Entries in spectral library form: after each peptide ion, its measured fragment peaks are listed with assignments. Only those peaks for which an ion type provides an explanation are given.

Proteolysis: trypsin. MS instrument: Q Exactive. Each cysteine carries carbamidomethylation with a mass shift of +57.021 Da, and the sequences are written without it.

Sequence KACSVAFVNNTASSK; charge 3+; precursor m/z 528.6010
169.098	5	int SV-H2O
187.109	5	int SV
214.119	7	int VN
216.098	15	int NT
219.114	17	int AF
229.093	8	int NN
234.146	19	y2
321.179	39	y3
392.214	30	y4
418.179	7	int ACSV
429.195	7	b4-H2O
447.205	6	b4
475.248	5	y5-H2O
493.264	26	y5
546.271	28	b5
599.299	22	b6-H2O
607.310	38	y6
617.309	100	b6
703.340	15	y7-H2O
704.325	40	y7-NH3
721.350	97	y7
736.387	7	a7
746.365	8	b7-H2O
764.377	91	b7
802.400	5	y8-H2O
803.387	14	y8-NH3
820.423	24	y8
863.443	7	b8
950.458	6	y9-NH3
967.502	7	y9
Reliability: very strong